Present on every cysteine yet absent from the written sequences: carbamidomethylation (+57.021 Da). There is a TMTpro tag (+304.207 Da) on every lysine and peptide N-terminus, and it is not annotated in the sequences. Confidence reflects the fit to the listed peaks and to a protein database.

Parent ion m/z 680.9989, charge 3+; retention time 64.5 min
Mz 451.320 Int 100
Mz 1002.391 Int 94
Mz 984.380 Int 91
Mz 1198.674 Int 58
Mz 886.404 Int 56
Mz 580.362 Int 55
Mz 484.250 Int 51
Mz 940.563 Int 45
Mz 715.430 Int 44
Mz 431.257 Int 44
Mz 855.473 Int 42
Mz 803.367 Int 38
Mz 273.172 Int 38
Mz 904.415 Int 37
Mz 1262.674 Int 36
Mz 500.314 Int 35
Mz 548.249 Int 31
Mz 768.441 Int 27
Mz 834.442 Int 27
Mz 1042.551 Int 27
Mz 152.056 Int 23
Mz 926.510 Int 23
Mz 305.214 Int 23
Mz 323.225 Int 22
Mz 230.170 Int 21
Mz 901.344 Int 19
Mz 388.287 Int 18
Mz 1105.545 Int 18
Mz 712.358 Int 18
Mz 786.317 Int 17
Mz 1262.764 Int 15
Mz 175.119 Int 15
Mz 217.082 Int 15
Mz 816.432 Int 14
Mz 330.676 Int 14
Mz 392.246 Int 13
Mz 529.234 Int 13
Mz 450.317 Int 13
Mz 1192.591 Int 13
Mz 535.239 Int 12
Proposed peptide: GS(ph)PCDTLASSTEK, probability 0.99
Mods: phosphorylation on S2
Calculated mass: 2039.9732 Da
Matched intensity: 48%
Backbone bonds with an ion: 9 of 12
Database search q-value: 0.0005
Protein: Nuclear receptor coactivator 1 (Ncoa1, P70365)
Location: 21-33
Organism: Mus musculus
Order not shown by the fragments: G1-S2, P3-C4, S10-T11
Fragment assignments: {"DT internal": 217.082, "tag ion": 305.214, "b2-H3PO4": 431.257, "y1": 451.320, "b2": 529.234, "y2": 580.362, "y4": 768.441, "b4": 786.317, "b5-H3PO4": 803.367, "y5": 855.473, "b5": 901.344, "b6-H3PO4": 904.415, "y6": 926.510, "b6-H2O": 984.380, "b6": 1002.391}

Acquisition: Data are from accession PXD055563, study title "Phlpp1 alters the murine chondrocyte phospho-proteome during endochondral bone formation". Derived from Mus musculus. Experimental condition: material: chondrocytes; extract: phosphopeptide enriched (Fe-NTA); fraction: 02. The peptides come from proteins digested with trypsin. Instrument: Orbitrap Fusion Lumos.